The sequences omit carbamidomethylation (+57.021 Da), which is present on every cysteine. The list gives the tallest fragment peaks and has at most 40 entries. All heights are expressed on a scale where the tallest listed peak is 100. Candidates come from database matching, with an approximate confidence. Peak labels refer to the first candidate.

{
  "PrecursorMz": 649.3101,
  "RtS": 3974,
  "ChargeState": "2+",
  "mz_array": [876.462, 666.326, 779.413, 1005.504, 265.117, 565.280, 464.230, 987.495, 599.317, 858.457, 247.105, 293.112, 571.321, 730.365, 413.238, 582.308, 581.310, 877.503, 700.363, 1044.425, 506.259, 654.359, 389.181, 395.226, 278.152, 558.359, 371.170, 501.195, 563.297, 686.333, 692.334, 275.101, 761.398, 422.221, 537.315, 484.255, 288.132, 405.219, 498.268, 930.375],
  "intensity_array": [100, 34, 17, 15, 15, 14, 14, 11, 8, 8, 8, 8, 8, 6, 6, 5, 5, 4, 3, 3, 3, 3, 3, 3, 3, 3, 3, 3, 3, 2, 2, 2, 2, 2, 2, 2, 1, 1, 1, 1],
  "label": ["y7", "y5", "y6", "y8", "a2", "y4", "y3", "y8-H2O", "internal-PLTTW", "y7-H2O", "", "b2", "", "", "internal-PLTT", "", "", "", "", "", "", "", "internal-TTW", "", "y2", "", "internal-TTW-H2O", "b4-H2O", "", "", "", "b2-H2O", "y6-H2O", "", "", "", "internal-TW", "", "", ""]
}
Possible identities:
1. EYEPLTTWMK (99%)
Elemental formula: C60H88N12O18S
Error: -0.3 ppm
Share of listed intensity explained: 79%
Neutral mass: 1296.606 Da
Order not shown by the fragments: E1-Y2, M9-K10

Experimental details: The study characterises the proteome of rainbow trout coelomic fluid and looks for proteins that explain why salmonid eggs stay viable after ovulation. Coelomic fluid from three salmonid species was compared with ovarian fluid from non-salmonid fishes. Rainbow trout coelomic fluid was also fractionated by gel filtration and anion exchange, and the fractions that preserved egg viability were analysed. For digestion, trypsin was used. Data acquired on timsTOF Pro.